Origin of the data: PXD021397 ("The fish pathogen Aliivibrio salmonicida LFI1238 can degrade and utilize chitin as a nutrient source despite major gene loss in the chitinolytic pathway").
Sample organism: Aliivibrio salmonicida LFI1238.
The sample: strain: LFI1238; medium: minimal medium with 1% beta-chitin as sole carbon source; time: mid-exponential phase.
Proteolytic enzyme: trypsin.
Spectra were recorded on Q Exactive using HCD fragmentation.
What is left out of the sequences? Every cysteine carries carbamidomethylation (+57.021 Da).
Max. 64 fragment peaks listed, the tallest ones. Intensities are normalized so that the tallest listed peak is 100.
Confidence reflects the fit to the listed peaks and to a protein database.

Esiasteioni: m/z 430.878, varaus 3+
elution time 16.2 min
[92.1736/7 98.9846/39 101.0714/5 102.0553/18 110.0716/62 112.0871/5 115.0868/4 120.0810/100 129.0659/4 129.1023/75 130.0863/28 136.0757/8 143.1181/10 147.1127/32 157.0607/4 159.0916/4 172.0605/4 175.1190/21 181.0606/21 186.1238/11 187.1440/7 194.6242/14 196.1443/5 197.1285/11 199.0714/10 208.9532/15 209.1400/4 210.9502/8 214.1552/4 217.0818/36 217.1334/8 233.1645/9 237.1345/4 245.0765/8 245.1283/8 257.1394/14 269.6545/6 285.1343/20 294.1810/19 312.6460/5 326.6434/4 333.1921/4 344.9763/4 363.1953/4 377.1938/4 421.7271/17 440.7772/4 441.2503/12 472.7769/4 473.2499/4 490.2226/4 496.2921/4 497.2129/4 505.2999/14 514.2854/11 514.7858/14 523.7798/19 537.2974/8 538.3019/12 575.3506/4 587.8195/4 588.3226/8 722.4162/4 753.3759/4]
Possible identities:
* DEGGRHTPFFK (very high, 99%)
Monoisotopic mass: 1289.6153 Da
Intensity explained: 54%
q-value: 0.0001
Source protein: Elongation factor Tu (tuf, B6ENS0)
Position in protein: 315-325
Species: Aliivibrio salmonicida
Precursor neutral mass: 1289.612 Da
Assigned peaks:
m/z 102.0553: imm. E
m/z 110.0716: imm. H
m/z 112.0871: imm. R-NH3
m/z 120.0810: imm. F
m/z 129.1023: y1-H2O
m/z 130.0863: y1-NH3
m/z 147.1127: y1
m/z 217.0818: a2
m/z 217.1334: int PF-CO
m/z 245.0765: b2
m/z 245.1283: int PF
m/z 269.6545: y4^2+
m/z 294.1810: y2
m/z 326.6434: b6^2+
m/z 441.2503: y3
m/z 490.2226: b9-H2O^2+
m/z 497.2129: b5-H2O
m/z 523.7798: y9^2+
m/z 538.3019: y4